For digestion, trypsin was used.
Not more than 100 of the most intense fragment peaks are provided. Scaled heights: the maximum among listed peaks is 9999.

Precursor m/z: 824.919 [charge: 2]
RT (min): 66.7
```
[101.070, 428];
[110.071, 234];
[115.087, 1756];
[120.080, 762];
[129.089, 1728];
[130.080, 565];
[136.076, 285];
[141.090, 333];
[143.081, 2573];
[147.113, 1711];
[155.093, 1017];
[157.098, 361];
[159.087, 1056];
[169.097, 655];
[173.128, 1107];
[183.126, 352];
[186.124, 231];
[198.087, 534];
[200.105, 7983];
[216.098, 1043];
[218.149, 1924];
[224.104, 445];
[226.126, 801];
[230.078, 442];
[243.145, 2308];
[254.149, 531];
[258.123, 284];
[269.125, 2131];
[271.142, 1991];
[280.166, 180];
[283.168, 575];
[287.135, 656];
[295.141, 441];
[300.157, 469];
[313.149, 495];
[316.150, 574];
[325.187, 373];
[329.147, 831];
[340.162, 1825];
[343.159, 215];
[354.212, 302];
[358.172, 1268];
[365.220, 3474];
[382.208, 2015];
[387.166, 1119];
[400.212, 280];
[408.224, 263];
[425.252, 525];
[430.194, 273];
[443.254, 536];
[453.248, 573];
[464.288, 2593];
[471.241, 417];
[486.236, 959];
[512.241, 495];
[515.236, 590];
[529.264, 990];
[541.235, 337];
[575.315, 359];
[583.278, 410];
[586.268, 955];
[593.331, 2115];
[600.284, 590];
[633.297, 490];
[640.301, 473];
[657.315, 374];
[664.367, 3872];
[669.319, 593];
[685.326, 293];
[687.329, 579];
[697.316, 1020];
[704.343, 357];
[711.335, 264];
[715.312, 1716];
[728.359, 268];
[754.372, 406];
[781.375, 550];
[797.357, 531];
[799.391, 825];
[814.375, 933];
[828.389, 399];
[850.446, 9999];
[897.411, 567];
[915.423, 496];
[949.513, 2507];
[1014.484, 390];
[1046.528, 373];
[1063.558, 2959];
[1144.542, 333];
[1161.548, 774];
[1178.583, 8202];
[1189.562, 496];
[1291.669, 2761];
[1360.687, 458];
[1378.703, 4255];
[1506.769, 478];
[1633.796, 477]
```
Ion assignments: y1 147.113, y2 218.149, y3 365.220, y11 1291.669, y12 1378.703, y14 1506.769, b2 143.081, b3 200.105, b4 271.142, b5 358.172, y12-18 1360.687, b5-18 340.162, a2 115.087, a4 243.145, internal GAS-18 198.087, internal GAS 216.098, internal AGAS 287.135, internal VDN 329.147, internal WAE 387.166, internal VWAE 486.236, immonium F 120.080
Top candidate: AAGASVDNVWAEIFAK [probable]
PTMs: none; Elemental formula: C75H113N19O23; Calculated mass: 1647.8257 Da; Intensity explained: 36%; Bond coverage: 7 of 15; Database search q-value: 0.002; Observed mass: 1647.823 Da